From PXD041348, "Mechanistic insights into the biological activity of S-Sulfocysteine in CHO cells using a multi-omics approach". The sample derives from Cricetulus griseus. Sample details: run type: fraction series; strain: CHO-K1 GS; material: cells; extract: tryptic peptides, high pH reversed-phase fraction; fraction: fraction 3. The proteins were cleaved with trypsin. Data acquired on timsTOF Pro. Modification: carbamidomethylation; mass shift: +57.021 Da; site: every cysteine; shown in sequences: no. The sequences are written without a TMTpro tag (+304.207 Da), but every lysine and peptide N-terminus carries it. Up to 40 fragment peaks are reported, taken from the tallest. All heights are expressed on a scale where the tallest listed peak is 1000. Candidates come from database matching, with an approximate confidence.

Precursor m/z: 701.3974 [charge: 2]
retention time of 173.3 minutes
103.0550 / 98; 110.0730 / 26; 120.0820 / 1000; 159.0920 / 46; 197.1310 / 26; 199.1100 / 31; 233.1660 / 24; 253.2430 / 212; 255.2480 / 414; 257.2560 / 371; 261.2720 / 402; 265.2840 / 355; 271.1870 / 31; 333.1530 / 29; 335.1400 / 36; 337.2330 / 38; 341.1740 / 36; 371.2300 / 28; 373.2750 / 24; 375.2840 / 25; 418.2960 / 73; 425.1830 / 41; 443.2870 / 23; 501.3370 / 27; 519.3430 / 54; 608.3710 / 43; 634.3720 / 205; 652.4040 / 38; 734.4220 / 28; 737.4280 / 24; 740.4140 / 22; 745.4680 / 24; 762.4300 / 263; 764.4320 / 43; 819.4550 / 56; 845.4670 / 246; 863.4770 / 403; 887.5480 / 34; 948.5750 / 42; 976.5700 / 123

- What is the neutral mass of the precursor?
  It is 1400.780 Da, since (m/z − 1.00728) × 2 gives that value.

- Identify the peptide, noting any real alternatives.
  LTDQTLFFL (98%)

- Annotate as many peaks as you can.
  418.30 = b(1); 519.34 = b(2); 634.37 = b(3); 762.43 = b(4); 863.48 = b(5); 976.57 = b(6); 501.34 = b(2)-H2O; 845.47 = b(5)-H2O; 120.08 = F immonium

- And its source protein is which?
  [histone H3]-dimethyl-L-lysine(36) demethylase (Kdm2a, A0A8C2QNV8), residues 1105 to 1113; it is shared, with other genes numbering 1.

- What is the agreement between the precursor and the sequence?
  -5.2 ppm, based on a calculated m/z of 701.4011.

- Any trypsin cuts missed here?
  Missed sites: 0.

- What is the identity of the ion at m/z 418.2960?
  Ion b(1) is the peak at m/z 418.2960: the first residue (L), charge 1+.